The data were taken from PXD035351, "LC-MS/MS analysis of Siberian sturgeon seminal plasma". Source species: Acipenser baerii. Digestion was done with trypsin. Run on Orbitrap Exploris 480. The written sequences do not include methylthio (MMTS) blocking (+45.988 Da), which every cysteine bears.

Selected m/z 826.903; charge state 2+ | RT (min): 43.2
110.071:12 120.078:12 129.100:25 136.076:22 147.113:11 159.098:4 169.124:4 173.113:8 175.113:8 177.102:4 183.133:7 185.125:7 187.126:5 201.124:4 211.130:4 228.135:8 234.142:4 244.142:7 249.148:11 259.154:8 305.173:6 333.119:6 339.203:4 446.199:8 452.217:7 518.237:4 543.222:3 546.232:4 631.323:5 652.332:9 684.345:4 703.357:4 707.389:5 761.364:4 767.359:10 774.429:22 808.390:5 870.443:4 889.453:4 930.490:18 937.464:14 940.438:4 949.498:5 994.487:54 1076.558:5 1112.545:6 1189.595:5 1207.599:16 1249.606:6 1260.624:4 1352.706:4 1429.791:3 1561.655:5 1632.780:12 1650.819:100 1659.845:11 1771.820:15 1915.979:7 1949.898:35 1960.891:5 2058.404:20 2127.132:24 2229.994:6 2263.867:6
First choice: INW[Dioxidation]GGVGGIDSIM[Oxidation]ASK
How sure: probable
Calculated mass: 1651.7876 Da | Intensity explained: 26% | Bonds covered: 9 of 15 | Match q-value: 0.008 | Observed mass: 1651.791 Da
Identified fragments:
110.071 12 ?
120.078 12 ?
129.100 25 ?
136.076 22 ?
147.113 11 y1
159.098 4 ?
169.124 4 ?
173.113 8 ?
175.113 8 ?
177.102 4 ?
183.133 7 ?
185.125 7 ?
187.126 5 ?
201.124 4 ?
211.130 4 ?
228.135 8 b2
234.142 4 y2
244.142 7 ?
249.148 11 ?
259.154 8 ?
305.173 6 ?
333.119 6 W[Dioxidation]GG internal
339.203 4 ?
446.199 8 b3
452.217 7 y4
518.237 4 ?
543.222 3 b5-NH3
546.232 4 ?
631.323 5 ?
652.332 9 y6
684.345 4 ?
703.357 4 y7-CH4SO
707.389 5 ?
761.364 4 ?
767.359 10 y7
774.429 22 ?
808.390 5 ?
870.443 4 ?
889.453 4 ?
930.490 18 y10-CH4SO
937.464 14 y9
940.438 4 ?
949.498 5 ?
994.487 54 y10
1076.558 5 ?
1112.545 6 ?
1189.595 5 y13-H2O
1207.599 16 y13
1249.606 6 ?
1260.624 4 ?
1352.706 4 ?
1429.791 3 ?
1561.655 5 ?
1632.780 12 ?
1650.819 100 ?
1659.845 11 ?
1771.820 15 ?
1915.979 7 ?
1949.898 35 ?
1960.891 5 ?
2058.404 20 ?
2127.132 24 ?
2229.994 6 ?
2263.867 6 ?